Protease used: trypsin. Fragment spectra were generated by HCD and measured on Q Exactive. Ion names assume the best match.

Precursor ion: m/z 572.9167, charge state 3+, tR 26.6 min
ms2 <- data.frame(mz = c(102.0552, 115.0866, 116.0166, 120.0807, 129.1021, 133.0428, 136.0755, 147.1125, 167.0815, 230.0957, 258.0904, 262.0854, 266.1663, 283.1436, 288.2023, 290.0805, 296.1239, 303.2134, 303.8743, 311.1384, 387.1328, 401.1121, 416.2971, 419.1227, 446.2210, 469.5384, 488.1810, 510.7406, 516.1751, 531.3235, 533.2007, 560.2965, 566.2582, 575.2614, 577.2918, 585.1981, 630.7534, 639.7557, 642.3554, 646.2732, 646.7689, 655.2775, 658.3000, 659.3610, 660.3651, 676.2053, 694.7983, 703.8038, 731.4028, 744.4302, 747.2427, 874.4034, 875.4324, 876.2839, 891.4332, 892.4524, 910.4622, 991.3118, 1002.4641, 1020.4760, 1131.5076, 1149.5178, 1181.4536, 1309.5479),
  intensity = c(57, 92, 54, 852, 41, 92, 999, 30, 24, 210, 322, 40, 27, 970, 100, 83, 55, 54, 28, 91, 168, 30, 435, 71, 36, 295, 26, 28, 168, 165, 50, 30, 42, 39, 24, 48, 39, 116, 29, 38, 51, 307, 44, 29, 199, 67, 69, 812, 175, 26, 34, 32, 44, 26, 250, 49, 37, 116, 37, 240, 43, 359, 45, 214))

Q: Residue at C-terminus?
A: Lysine [K].

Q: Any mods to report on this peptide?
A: Yes. The peptide carries the following: carbamidomethylation on C4 and carbamidomethylation on C7.

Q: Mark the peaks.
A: {"y1 +K": 147.1125, "y2 +R": 303.2134, "y3 +L": 416.2971, "y4 +D": 531.3235, "y4++": 266.1663, "y5 +E": 660.3651, "y6 +A": 731.4028, "y7 +C[Carbamidomethyl]": 891.4332, "y7++": 446.2210, "y8 +E": 1020.4760, "y8++": 510.7406, "y9 +E": 1149.5178, "y9++": 575.2614, "y10 +C[Carbamidomethyl]": 1309.5479, "y10++": 655.2775, "y11++ +P": 703.8038, "y11+++": 469.5384, "b2 +FY": 311.1384, "y1-H2O": 129.1021, "y5-H2O": 642.3554, "y7-NH3": 874.4034, "y8-H2O": 1002.4641, "y9-H2O": 1131.5076, "y9-H2O++": 566.2582, "y10-H2O++": 646.2732, "y10-NH3++": 646.7689, "y11-H2O++": 694.7983, "a2": 283.1436, "internal PC[Carbamidomethyl]-CO": 230.0957, "internal PC[Carbamidomethyl]": 258.0904, "internal C[Carbamidomethyl]E-CO": 262.0854, "internal C[Carbamidomethyl]E": 290.0805, "internal PC[Carbamidomethyl]E": 387.1328, "internal C[Carbamidomethyl]EE-H2O": 401.1121, "internal C[Carbamidomethyl]EE": 419.1227, "internal PC[Carbamidomethyl]EE": 516.1751, "internal PC[Carbamidomethyl]EEC[Carbamidomethyl]": 676.2053, "internal PC[Carbamidomethyl]EEC[Carbamidomethyl]A": 747.2427, "imm E": 102.0552, "imm F": 120.0807, "imm C(cam)": 133.0428, "imm Y": 136.0755}

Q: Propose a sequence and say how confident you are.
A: FYPC[Carbamidomethyl]EEC[Carbamidomethyl]AEDLRK
Match confidence: very high, 99%
Could also be: none found